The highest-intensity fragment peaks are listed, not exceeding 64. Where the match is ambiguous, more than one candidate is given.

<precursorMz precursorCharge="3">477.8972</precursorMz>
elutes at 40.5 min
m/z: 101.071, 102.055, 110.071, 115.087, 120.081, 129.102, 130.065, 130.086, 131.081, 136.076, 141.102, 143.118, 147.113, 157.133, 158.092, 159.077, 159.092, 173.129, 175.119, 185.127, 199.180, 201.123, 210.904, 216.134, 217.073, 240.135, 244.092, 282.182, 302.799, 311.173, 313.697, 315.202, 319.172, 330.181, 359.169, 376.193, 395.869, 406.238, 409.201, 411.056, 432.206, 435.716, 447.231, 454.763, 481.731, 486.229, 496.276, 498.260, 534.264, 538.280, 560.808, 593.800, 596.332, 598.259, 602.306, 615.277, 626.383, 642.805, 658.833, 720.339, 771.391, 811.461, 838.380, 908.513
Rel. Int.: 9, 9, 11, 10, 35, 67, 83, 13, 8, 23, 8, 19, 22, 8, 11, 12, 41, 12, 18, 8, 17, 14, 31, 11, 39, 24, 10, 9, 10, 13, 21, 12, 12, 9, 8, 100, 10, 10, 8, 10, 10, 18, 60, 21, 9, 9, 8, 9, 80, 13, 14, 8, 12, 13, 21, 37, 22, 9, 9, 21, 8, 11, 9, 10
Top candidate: KENWGPWSAGGSR
Match probability: 0.99
Other possibilities: none found
Mods: none
Error: +0.5 ppm
Matched intensity: 33%
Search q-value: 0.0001
Taxon: Mus musculus
Precursor neutral mass: 1430.670 Da
Residues the ladder does not order: K1-G5, G11-S12
Matched peaks:
* 175.119 = y1+
* 319.172 = y3+
* 376.193 = y4+
* 447.231 = y5+
* 534.264 = y6+
* 720.339 = y7+
* 409.201 = y8++
* 158.092 = y1-NH3+
* 359.169 = y4-NH3+
* 240.135 = b2-H2O+
* 598.259 = b5-NH3+
* 102.055 = imm. E
* 159.092 = imm. W

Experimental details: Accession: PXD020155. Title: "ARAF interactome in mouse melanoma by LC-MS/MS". Species: Mus musculus. Experimental condition: strain: NRAS-mutated mouse melanoma cells; material: cultured melanoma cells; medium: HAM F-12 with 10% fetal bovine serum; extract: anti-ARAF immunoprecipitation, on-bead tryptic digest. Peptides were produced with trypsin as the protease. Spectra were recorded on Q Exactive HF-X using HCD fragmentation.